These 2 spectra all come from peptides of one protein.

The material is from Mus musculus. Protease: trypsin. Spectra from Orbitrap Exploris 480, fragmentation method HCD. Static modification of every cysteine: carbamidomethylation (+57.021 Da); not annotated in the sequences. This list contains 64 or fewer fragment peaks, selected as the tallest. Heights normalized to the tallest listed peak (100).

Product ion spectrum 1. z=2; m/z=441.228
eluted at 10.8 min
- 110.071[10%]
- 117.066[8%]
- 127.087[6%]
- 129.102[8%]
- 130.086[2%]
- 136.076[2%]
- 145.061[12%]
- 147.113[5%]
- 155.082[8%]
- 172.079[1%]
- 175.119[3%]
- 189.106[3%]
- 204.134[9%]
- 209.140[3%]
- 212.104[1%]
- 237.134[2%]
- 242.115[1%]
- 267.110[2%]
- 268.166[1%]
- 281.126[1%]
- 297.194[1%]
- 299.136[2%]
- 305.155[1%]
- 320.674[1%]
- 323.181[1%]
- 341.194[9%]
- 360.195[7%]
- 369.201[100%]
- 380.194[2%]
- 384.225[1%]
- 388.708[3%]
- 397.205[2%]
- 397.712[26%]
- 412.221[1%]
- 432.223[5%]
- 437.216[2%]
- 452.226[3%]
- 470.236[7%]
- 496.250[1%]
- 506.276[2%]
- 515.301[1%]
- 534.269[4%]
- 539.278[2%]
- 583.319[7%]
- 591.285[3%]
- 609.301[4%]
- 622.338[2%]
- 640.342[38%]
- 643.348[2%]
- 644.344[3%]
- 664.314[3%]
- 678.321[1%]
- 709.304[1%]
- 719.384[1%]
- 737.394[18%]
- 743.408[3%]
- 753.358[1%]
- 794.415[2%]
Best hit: SGPGLEHGK (99%)
What each peak is: 147.113 = y1; 204.134 = y2; 341.194 = y3; 470.236 = y4; 583.319 = y5; 640.342 = y6; 320.674 = y6^2+; 737.394 = y7; 369.201 = y7^2+; 794.415 = y8; 397.712 = y8^2+; 145.061 = b2; 242.115 = b3; 299.136 = b4; 412.221 = b5; 678.321 = b7; 129.102 = y1-18; 130.086 = y1-17; 323.181 = y3-18; 452.226 = y4-18; 622.338 = y6-18; 719.384 = y7-18; 360.195 = y7-18^2+; 388.708 = y8-18^2+; 281.126 = b4-18; 117.066 = a2; 384.225 = a5; 432.223 = parent-18^2+; 127.087 = int. GP-28; 155.082 = int. GP; 212.104 = int. GPG; 267.110 = int. EH; 268.166 = int. PGL; 380.194 = int. LEH; 437.216 = int. GLEH; 534.269 = int. PGLEH; 591.285 = int. PGLEHG; 110.071 = imm(H)

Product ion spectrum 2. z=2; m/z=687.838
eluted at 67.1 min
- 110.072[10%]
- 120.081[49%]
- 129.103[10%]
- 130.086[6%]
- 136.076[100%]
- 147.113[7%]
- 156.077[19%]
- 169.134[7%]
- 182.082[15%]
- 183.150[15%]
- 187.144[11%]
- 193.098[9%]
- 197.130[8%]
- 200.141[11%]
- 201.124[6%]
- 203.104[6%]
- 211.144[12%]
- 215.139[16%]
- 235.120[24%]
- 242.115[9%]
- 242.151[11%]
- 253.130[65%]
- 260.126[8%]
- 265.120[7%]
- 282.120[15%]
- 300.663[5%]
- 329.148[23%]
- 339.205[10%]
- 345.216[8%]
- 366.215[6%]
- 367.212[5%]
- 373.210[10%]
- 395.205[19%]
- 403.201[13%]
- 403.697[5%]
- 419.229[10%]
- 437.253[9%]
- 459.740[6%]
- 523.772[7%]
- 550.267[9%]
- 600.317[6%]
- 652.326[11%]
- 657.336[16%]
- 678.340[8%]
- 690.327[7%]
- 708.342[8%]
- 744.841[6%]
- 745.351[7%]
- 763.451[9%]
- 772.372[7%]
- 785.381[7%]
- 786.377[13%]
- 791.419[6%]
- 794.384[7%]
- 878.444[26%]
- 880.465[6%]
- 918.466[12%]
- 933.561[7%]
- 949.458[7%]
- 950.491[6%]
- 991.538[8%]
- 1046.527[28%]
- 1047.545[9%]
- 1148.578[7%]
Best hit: GSHIPESPLQFY (99%)
What each peak is: 182.082 = y1; 329.148 = y2; 282.120 = b3; 395.205 = b4; 708.342 = b7; 403.201 = b8^2+; 918.466 = b9; 459.740 = b9^2+; 1046.527 = b10; 523.772 = b10^2+; 690.327 = b7-18; 367.212 = a4; 339.205 = int. PLQ; 110.072 = imm(H); 120.081 = imm(F); 136.076 = imm(Y)

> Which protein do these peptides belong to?
Filamin-B (Flnb, Q80X90).